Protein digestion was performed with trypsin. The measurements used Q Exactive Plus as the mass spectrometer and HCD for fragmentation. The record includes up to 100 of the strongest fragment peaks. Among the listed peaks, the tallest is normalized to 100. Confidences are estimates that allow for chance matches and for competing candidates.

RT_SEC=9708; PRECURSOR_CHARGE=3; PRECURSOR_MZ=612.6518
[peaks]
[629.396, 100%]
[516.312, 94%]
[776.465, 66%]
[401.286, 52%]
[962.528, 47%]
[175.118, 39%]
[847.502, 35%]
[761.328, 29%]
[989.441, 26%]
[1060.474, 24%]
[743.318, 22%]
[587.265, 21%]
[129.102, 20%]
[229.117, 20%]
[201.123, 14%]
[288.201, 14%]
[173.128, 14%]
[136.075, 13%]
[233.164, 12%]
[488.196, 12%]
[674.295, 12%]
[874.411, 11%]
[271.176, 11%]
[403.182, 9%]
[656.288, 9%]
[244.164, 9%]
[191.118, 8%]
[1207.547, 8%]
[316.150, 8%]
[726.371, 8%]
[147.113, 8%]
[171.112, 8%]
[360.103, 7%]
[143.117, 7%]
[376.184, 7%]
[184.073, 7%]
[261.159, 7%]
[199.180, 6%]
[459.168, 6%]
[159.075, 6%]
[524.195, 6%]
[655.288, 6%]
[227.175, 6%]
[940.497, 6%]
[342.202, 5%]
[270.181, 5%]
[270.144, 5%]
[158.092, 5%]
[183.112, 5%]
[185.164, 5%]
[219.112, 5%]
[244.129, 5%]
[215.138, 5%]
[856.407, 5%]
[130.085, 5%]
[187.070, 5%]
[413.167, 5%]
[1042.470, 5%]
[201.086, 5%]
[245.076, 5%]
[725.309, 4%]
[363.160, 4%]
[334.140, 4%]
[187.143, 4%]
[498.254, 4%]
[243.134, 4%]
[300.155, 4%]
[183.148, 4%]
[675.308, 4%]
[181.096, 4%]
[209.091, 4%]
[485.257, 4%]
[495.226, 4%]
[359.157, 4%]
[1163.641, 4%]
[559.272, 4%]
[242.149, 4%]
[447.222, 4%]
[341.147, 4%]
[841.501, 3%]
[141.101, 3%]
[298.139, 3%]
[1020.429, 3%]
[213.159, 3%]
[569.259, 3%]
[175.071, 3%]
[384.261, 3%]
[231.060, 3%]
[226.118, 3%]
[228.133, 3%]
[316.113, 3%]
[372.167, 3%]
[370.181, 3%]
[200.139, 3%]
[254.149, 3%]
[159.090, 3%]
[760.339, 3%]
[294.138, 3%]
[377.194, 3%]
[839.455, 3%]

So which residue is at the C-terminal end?
Arginine, symbol R.

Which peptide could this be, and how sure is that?
KN[Deamidated]DEVSSLDAFLDLIR - near certain, 99%

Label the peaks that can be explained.
* 158.092 = y1-NH3
* 159.075 = internal DA-CO
* 173.128 = internal SL-CO
* 175.071 = internal SS
* 175.118 = y1
* 183.112 = internal SL-H2O
* 187.070 = internal DA
* 191.118 = internal AF-CO
* 199.180 = internal LI-CO
* 201.123 = internal SL
* 219.112 = internal AF
* 226.118 = b2-H2O
* 227.175 = internal LI
* 229.117 = internal EV
* 231.060 = internal N[Deamidated]D
* 233.164 = internal FL-CO
* 244.129 = b2
* 245.076 = internal DE
* 261.159 = internal FL
* 271.176 = y2-NH3
* 288.201 = y2
* 294.138 = b5^2
* 298.139 = internal EVS-H2O
* 300.155 = internal LDA
* 316.150 = internal EVS
* 334.140 = internal DAF
* 341.147 = b3-H2O
* 342.202 = internal LDL
* 359.157 = b3
* 360.103 = internal N[Deamidated]DE
* 372.167 = b7-H2O^2
* 376.184 = internal FLD
* 384.261 = y3-NH3
* 401.286 = y3
* 403.182 = internal EVSS
* 447.222 = internal LDAF
* 459.168 = internal N[Deamidated]DEV
* 488.196 = b4
* 495.226 = b9^2
* 516.312 = y4
* 559.272 = a5
* 569.259 = b5-H2O
* 587.265 = b5
* 629.396 = y5
* 656.288 = b6-H2O
* 674.295 = b6
* 743.318 = b7-H2O
* 761.328 = b7
* 776.465 = y6
* 847.502 = y7
* 856.407 = b8-H2O
* 874.411 = b8
* 962.528 = y8
* 989.441 = b9
* 1042.470 = b10-H2O
* 1060.474 = b10
* 1207.547 = b11

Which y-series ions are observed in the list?
y1, y2, y3, y4, y5, y6, y7 and y8.

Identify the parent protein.
Excitatory amino acid transporter 2 (Slc1a2, P43006), residues 158 to 173.

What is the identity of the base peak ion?
At m/z 629.396: y5, corresponding to the last 5 residues (LDLIR), charge 1+.

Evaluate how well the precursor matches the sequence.
+1.3 ppm, based on a calculated m/z of 612.6510.